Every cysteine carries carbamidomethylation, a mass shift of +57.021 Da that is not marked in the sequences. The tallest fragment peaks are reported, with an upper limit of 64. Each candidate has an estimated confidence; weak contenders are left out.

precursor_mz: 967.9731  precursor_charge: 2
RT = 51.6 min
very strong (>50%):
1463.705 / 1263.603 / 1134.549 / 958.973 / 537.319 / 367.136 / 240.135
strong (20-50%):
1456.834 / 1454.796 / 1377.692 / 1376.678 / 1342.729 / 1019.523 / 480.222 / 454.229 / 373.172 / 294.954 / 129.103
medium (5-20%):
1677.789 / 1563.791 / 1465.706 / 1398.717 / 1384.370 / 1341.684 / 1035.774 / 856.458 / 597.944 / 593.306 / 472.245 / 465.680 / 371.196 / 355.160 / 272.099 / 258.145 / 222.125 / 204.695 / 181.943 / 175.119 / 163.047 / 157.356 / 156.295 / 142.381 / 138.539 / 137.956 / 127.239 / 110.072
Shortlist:
- EKN[+0.9840]VSIEDYYELLYR 0.99
Mods: deamidation on N3; Formula: C88H131N19O30; Calculated monoisotopic mass: 1933.9309 Da; Intensity explained: 52%; Backbone bonds with an ion: 9 of 14; Taxon: Homo sapiens; Order not shown by the fragments: E1-K2, Y10-Y14
Peak labels:
- 175.119: y1
- 240.135: b2-H2O
- 258.145: b2
- 355.160: b3-H2O
- 373.172: b3
- 454.229: b4-H2O
- 472.245: b4
- 856.458: y6
- 958.973: prec-H2O²⁺
- 1019.523: y7
- 1134.549: y8
- 1263.603: y9
- 1376.678: y10
- 1377.692: y10+i
- 1463.705: y11
- 1677.789: y13

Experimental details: The analysed material came from Homo sapiens. The proteins were cleaved with trypsin. The experiment used HCD for fragmentation.